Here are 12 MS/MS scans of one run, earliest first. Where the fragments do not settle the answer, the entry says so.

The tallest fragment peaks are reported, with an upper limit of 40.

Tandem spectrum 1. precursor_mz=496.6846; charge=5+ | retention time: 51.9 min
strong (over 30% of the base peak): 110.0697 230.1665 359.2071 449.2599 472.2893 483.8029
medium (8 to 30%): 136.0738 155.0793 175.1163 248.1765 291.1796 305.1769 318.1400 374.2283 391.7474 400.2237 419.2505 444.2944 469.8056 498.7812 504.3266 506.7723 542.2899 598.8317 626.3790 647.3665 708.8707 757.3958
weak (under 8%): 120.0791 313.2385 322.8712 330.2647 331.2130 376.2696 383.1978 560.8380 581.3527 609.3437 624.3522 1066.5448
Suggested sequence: (+229.16)-EIHK(+229.16)PGYLAN(+0.98)DRLLPQR
How sure: very strong
Could also be: none
Modified residues: a TMT 6/10/11-plex tag on the N-terminus, a TMT 6/10/11-plex tag on K4 and deamidation on N10; Calculated mass: 2478.4113 Da
Labelled peaks:
* 110.0697 = Imm-H
* 136.0738 = Imm-Y
* 155.0793 = PG internal
* 175.1163 = y1
* 230.1665 = cleaved tag
* 305.1769 = b3^2
* 318.1400 = PGY internal
* 322.8712 = b4^3
* 331.2130 = a1
* 359.2071 = b1
* 374.2283 = b6^3
* 383.1978 = y3-NH3
* 391.7474 = y6^2
* 400.2237 = y3
* 444.2944 = a2
* 449.2599 = y7^2
* 472.2893 = b2
* 483.8029 = b4^2
* 506.7723 = y8^2
* 542.2899 = y9^2
* 560.8380 = b6^2
* 581.3527 = a3
* 598.8317 = y10^2
* 609.3437 = b3
* 624.3522 = y14^3
* 708.8707 = y12^2
* 757.3958 = y13^2
* 1066.5448 = y9-NH3

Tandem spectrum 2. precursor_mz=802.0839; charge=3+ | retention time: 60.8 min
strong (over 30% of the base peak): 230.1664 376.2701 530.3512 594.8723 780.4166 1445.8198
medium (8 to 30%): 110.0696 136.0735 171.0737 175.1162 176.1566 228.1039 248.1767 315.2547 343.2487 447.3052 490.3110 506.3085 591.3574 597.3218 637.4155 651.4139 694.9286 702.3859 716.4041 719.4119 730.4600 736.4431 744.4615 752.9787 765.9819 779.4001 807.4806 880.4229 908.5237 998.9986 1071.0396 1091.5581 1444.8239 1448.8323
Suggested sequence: (+229.16)-IYASDEGRVQM(+15.99)TAAAFAK(+229.16) at M+1
How sure: strong
Could also be: none
Modified residues: a TMT 6/10/11-plex tag on the N-terminus, oxidation on M11 and a TMT 6/10/11-plex tag on K18; Calculated mass: 2402.2670 Da
Labelled peaks:
* 136.0735 = Imm-Y
* 230.1664 = cleaved tag
* 315.2547 = a1
* 343.2487 = b1
* 376.2701 = y1
* 447.3052 = y2
* 506.3085 = b2
* 719.4119 = y5-NH3
* 736.4431 = y5
* 779.4001 = b5
* 780.4166 = precursor-CH4SO^3
* 807.4806 = y6
* 908.5237 = y7

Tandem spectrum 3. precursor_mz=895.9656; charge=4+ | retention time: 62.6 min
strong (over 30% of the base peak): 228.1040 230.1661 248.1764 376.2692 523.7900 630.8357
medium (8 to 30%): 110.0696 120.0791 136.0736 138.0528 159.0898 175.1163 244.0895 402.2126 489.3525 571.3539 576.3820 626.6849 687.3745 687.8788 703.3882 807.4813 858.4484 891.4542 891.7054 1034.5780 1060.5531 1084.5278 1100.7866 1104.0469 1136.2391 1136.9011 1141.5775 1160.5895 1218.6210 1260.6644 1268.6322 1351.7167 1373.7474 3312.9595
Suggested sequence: (+229.16)-GDTAK(+229.16)DVDLPAENC(+57.02)EK(+229.16)DEESLSLK(+229.16) at M+1
How sure: strong
Could also be: none
Modified residues: a TMT 6/10/11-plex tag on the N-terminus, a TMT 6/10/11-plex tag on K5, carbamidomethylation on C14, a TMT 6/10/11-plex tag on K16 and a TMT 6/10/11-plex tag on K24; Calculated mass: 3578.8797 Da
Labelled peaks:
* 230.1661 = cleaved tag
* 244.0895 = EN internal
* 376.2692 = y1
* 402.2126 = b2
* 489.3525 = y2
* 523.7900 = b6^2
* 576.3820 = y3
* 630.8357 = b8^2
* 687.3745 = b9^2
* 687.8788 = b9^2+i
* 891.4542 = precursor-NH3^4
* 891.7054 = precursor-NH3^4+i
* 1034.5780 = y7
* 1104.0469 = y15^2
* 1160.5895 = y16^2
* 1260.6644 = b8
* 1373.7474 = b9

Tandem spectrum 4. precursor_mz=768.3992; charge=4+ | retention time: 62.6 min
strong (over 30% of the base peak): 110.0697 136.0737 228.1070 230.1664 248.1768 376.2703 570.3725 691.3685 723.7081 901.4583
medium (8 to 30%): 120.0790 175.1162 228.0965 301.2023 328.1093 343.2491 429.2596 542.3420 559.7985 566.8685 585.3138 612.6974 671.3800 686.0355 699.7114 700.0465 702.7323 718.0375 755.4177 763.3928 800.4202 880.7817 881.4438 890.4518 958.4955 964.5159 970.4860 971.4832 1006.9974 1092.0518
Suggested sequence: (+229.16)-AQLEEASSARAQALLERDGLAEEVQR at M+1
How sure: strong
Could also be: none
Modified residues: a TMT 6/10/11-plex tag on the N-terminus; Calculated mass: 3068.6053 Da
Labelled peaks:
* 175.1162 = y1
* 230.1664 = cleaved tag
* 301.2023 = b1
* 429.2596 = b2
* 542.3420 = b3
* 671.3800 = b4
* 723.7081 = b18^3
* 800.4202 = b5
* 890.4518 = y16-H2O^2
* 901.4583 = y8
* 958.4955 = b7

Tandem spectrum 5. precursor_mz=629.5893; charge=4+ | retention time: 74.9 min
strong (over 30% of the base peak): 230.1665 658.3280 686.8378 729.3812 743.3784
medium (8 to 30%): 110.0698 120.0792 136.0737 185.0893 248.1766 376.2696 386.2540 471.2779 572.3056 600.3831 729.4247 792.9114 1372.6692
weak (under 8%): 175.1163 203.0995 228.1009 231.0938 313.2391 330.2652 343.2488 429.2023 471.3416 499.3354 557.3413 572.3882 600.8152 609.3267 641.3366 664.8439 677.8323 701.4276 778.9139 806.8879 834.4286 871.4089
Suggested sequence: (+229.16)-IVDRIDSDGDGLVT(-18.01)TEELK(+229.16)
How sure: weak
Could also be: (+229.16)-IVDRIDSDGDGLVTTEE(-18.01)LK(+229.16) - very weak; (+229.16)-IVDRIDSDGDGLVTT(-18.01)EELK(+229.16) - very weak
Localization is not certain.
Labelled peaks (best match):
* 185.0893 = T(-18.01)T internal
* 203.0995 = TE-CO internal
* 230.1665 = cleaved tag
* 231.0938 = TE internal
* 343.2488 = b1
* 376.2696 = y1
* 471.2779 = b6^2
* 471.3416 = y2-H2O
* 557.3413 = b3
* 572.3056 = b8^2
* 600.3831 = y3-H2O
* 600.8152 = b9^2
* 658.3280 = b10^2
* 677.8323 = b11-H2O^2
* 686.8378 = b11^2
* 729.4247 = y4-H2O
* 743.3784 = b12^2
* 792.9114 = b13^2
* 834.4286 = b14^2
* 1372.6692 = b11

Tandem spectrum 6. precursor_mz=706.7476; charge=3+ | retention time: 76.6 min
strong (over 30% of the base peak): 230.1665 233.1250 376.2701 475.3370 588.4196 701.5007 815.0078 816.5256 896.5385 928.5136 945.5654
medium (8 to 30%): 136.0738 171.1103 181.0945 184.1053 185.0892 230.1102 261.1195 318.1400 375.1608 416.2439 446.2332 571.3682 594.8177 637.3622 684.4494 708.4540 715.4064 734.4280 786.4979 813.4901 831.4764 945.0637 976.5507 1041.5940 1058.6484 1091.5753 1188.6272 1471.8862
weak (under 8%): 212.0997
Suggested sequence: GATPYGGVK(+229.16)LEDLIVK(+229.16)
How sure: very strong
Could also be: none
Modified residues: a TMT 6/10/11-plex tag on K9 and a TMT 6/10/11-plex tag on K16; Calculated mass: 2117.2502 Da
Labelled peaks:
* 136.0738 = Imm-Y
* 212.0997 = b3-H2O
* 230.1102 = b3
* 230.1665 = cleaved tag
* 233.1250 = PY-CO internal
* 261.1195 = PY internal
* 318.1400 = PYG internal
* 375.1608 = PYGG internal
* 376.2701 = y1
* 475.3370 = y2
* 571.3682 = GGVK(+229.16) internal
* 588.4196 = y3
* 701.5007 = y4
* 708.4540 = y8^2
* 715.4064 = K(+229.16)LED internal
* 786.4979 = y10^2
* 815.0078 = y11^2
* 816.5256 = y5
* 831.4764 = PYGGVK(+229.16) internal
* 896.5385 = y12^2
* 945.0637 = y13^2
* 945.5654 = y6
* 1058.6484 = y7

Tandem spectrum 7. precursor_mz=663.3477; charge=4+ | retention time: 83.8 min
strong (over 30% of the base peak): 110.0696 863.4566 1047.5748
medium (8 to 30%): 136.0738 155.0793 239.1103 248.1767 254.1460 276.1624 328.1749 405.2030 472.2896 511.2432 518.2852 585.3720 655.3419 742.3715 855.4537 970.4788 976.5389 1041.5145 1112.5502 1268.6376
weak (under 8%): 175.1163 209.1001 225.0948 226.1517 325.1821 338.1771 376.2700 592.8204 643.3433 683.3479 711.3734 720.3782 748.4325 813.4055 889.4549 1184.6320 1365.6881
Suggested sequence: (+229.16)-LT(+27.99)LYDIAHTPGVAADLSHIETR
How sure: strong
Could also be: none
Modified residues: a TMT 6/10/11-plex tag on the N-terminus and formylation on T2; Calculated mass: 2649.3965 Da
Labelled peaks:
* 110.0696 = Imm-H
* 136.0738 = Imm-Y
* 155.0793 = PG internal
* 175.1163 = y1
* 209.1001 = AH internal
* 225.0948 = SH internal
* 239.1103 = HT internal
* 254.1460 = PGV internal
* 276.1624 = y2
* 325.1821 = PGVA internal
* 328.1749 = y5^2
* 338.1771 = LSH internal
* 405.2030 = y3
* 472.2896 = b2
* 511.2432 = PGVAAD internal
* 518.2852 = y4
* 585.3720 = b3
* 592.8204 = b8^2
* 643.3433 = b9^2
* 655.3419 = y5
* 683.3479 = y13^2
* 711.3734 = b11-H2O^2
* 720.3782 = b11^2
* 742.3715 = y6
* 748.4325 = b4
* 855.4537 = y7
* 863.4566 = b5
* 889.4549 = b15-H2O^2
* 970.4788 = y8
* 976.5389 = b6
* 1041.5145 = y9
* 1047.5748 = b7
* 1112.5502 = y10
* 1184.6320 = b8
* 1268.6376 = y12
* 1365.6881 = y13

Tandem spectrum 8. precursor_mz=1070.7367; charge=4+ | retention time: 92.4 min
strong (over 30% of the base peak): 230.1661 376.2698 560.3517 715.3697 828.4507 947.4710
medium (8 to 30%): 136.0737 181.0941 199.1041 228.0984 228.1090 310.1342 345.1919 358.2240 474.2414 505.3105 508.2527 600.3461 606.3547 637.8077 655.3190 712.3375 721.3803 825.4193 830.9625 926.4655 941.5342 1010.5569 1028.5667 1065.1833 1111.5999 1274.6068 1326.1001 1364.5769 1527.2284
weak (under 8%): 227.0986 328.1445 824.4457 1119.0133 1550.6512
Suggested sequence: (+229.16)-QLEDILSTYC(+57.02)VDNNQGGPAEEGAQGEPTEPEDTEK(+229.16) at M+1
How sure: weak
Could also be: (+229.16)-QLEDILSTYC(+57.02)VDNN(+0.98)QGGPAEEGAQGEPTEPEDTEK(+229.16) - very weak; (+229.16)-QLEDILSTYC(+57.02)VDN(+0.98)NQGGPAEEGAQGEPTEPEDTEK(+229.16) - very weak
Either deamidation, or the instrument picked a heavier isotope.
Labelled peaks (best match):
* 136.0737 = Imm-Y
* 181.0941 = PT-H2O internal
* 199.1041 = PT internal
* 227.0986 = EP internal
* 230.1661 = cleaved tag
* 310.1342 = EPT-H2O internal
* 328.1445 = EPT internal
* 358.2240 = b1
* 376.2698 = y1
* 474.2414 = y6^2
* 505.3105 = y2
* 600.3461 = b3
* 606.3547 = y3
* 637.8077 = y9^2
* 715.3697 = b4
* 721.3803 = y4
* 828.4507 = b5
* 941.5342 = b6
* 947.4710 = y6
* 1010.5569 = b7-H2O
* 1028.5667 = b7
* 1111.5999 = b8-H2O
* 1274.6068 = y9
* 1364.5769 = y24^2

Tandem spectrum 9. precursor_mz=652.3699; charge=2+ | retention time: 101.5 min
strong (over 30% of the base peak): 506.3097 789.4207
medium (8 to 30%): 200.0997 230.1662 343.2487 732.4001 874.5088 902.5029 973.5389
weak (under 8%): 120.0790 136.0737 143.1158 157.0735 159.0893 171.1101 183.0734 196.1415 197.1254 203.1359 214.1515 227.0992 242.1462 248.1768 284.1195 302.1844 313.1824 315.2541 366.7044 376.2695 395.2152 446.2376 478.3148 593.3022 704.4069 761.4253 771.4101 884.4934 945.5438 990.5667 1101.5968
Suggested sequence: (+229.16)-LYPEGLAQLA
How sure: very strong
Could also be: none
Modified residues: a TMT 6/10/11-plex tag on the N-terminus; Calculated mass: 1302.7386 Da; Peptide ends: one end was not made by the enzyme
Labelled peaks:
* 136.0737 = Imm-Y
* 143.1158 = GL-CO internal
* 171.1101 = GL internal
* 200.0997 = AQ internal
* 203.1359 = y2
* 214.1515 = QL-CO internal
* 227.0992 = PE internal
* 230.1662 = cleaved tag
* 242.1462 = QL internal
* 284.1195 = PEG internal
* 313.1824 = y3-H2O
* 315.2541 = a1
* 343.2487 = b1
* 478.3148 = a2
* 506.3097 = b2
* 704.4069 = a4
* 732.4001 = b4
* 761.4253 = a5
* 771.4101 = b5-H2O
* 789.4207 = b5
* 874.5088 = a6
* 884.4934 = b6-H2O
* 902.5029 = b6
* 945.5438 = a7
* 973.5389 = b7
* 1101.5968 = b8

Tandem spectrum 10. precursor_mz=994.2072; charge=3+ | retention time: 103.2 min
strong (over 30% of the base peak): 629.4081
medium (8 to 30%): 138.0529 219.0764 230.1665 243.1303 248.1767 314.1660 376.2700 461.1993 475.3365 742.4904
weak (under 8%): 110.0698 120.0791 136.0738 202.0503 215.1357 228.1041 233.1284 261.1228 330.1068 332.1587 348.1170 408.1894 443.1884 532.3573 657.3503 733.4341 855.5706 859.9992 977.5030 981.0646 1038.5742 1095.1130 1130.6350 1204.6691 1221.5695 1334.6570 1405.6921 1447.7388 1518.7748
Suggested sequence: LEAM(+15.99)LFAIDEINK(+229.16)DNYLLPGVK(+229.16)
How sure: very strong
Could also be: none
Modified residues: oxidation on M4, a TMT 6/10/11-plex tag on K13 and a TMT 6/10/11-plex tag on K22; Calculated mass: 2979.6397 Da
Labelled peaks:
* 120.0791 = Imm-F
* 136.0738 = Imm-Y
* 215.1357 = a2
* 219.0764 = AM(+15.99) internal
* 230.1665 = cleaved tag
* 233.1284 = M(+15.99)L-CO internal
* 243.1303 = b2
* 261.1228 = M(+15.99)L internal
* 314.1660 = b3
* 330.1068 = EAM(+15.99)-H2O internal
* 332.1587 = AM(+15.99)L internal
* 348.1170 = EAM(+15.99) internal
* 376.2700 = y1
* 408.1894 = M(+15.99)LF internal
* 443.1884 = b4-H2O
* 461.1993 = b4
* 475.3365 = y2
* 532.3573 = y3
* 629.4081 = y4
* 657.3503 = b6-CH4SO
* 742.4904 = y5
* 855.5706 = y6
* 859.9992 = y11^2
* 981.0646 = y13^2
* 1038.5742 = y14^2
* 1095.1130 = y15^2
* 1130.6350 = y16^2

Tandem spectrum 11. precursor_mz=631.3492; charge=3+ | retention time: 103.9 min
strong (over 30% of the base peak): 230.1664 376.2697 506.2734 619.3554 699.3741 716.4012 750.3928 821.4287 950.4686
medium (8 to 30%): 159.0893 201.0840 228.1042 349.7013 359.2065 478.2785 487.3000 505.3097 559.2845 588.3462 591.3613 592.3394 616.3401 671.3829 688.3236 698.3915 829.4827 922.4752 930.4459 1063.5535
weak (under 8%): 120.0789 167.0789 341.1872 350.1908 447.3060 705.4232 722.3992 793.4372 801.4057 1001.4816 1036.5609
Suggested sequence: (+229.16)-EFIMAELIQT(-18.01)EK(+229.16)
How sure: weak
Could also be: (+229.16)-EFIMAELLQT(-18.01)EK(+229.16) - very weak
I/L variants: identical fragment masses.
Labelled peaks (best match):
* 120.0789 = Imm-F
* 201.0840 = AE internal
* 230.1664 = cleaved tag
* 349.7013 = y4-H2O^2
* 350.1908 = y4-NH3^2
* 359.2065 = b1
* 376.2697 = y1
* 478.2785 = a2
* 487.3000 = y2-H2O
* 505.3097 = y2
* 506.2734 = b2
* 588.3462 = y3
* 591.3613 = a3
* 619.3554 = b3
* 698.3915 = y4-H2O
* 699.3741 = y4-NH3
* 716.4012 = y4
* 722.3992 = a4
* 750.3928 = b4
* 793.4372 = a5
* 821.4287 = b5
* 829.4827 = y5
* 922.4752 = a6
* 950.4686 = b6
* 1063.5535 = b7

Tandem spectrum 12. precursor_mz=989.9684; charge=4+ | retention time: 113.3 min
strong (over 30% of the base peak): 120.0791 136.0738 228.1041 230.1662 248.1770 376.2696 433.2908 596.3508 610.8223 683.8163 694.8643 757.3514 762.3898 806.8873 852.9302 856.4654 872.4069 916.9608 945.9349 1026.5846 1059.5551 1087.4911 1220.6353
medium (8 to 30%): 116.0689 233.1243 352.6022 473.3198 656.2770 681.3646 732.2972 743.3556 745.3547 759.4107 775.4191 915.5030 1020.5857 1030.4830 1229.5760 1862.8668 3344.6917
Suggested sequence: (+229.16)-RDEDAENLGHFVMFPAN(+0.98)GSIDLMYFPYYGK(+229.16) at M+1
How sure: strong
Could also be: none
Modified residues: a TMT 6/10/11-plex tag on the N-terminus, deamidation on N17 and a TMT 6/10/11-plex tag on K30; Calculated mass: 3954.9003 Da
Labelled peaks:
* 120.0791 = Imm-F
* 136.0738 = Imm-Y
* 230.1662 = cleaved tag
* 376.2696 = y1
* 433.2908 = y2
* 596.3508 = y3
* 683.8163 = b10^2
* 745.3547 = b4
* 757.3514 = b11^2
* 759.4107 = y4
* 806.8873 = b12^2
* 856.4654 = y5
* 872.4069 = b13^2
* 945.9349 = b14^2
* 1087.4911 = b17^2
* 1229.5760 = b9

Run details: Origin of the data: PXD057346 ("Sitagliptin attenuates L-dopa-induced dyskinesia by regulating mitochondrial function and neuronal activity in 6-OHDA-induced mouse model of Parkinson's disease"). Source species: Mus musculus. Conditions of this sample: run type: fraction series; material: striatum; mixed conditions: vehicle + L-dopa and sitagliptin + L-dopa; fraction: fraction 07. The proteins were cleaved with trypsin. Note that the data were acquired on Orbitrap Exploris 240 with HCD fragmentation.